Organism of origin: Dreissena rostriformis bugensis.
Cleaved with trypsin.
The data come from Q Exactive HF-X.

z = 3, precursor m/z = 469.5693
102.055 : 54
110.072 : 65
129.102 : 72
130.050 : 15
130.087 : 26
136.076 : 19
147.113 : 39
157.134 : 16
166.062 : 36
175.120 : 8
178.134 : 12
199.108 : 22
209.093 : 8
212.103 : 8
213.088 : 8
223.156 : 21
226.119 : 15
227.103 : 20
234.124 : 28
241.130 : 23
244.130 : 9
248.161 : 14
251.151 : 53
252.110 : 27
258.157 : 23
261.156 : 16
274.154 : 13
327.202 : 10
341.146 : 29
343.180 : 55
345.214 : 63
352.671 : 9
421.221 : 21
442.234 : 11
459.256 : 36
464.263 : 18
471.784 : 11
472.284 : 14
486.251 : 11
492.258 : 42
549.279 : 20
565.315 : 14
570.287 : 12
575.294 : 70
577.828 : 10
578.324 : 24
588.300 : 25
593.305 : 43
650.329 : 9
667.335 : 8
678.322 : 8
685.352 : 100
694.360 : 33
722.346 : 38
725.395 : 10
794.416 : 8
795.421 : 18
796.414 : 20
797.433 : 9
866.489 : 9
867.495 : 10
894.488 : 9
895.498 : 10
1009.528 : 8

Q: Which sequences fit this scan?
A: TRYATEPENPTK (near certain)

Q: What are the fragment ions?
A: E immonium at 102.055, y1-H2O at 129.102, y1-NH3 at 130.087, Y immonium at 136.076, y1 at 147.113, internal-PT at 199.108, internal-EP-H2O at 209.093, internal-NP at 212.103, internal-EP at 227.103, b2-NH3 at 241.130, y2 at 248.161, b2 at 258.157, y3-H2O at 327.202, internal-PEN at 341.146, y6++ at 343.180, y3 at 345.214, b6-H2O++ at 352.671, b3 at 421.221, y4-NH3 at 442.234, y4 at 459.256, a4 at 464.263, b4 at 492.258, y5-H2O at 570.287, b5-H2O at 575.294, y5 at 588.300, b5 at 593.305, y6 at 685.352, b6 at 722.346

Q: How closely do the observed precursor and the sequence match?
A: Theoretical m/z 469.5685; mass error +1.6 ppm.

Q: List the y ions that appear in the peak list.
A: y1, y2, y3, y4, y5 and y6.

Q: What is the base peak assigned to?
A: Assignment for m/z 685.352: y6, i.e. the last 6 residues (PENPTK), charge 1+.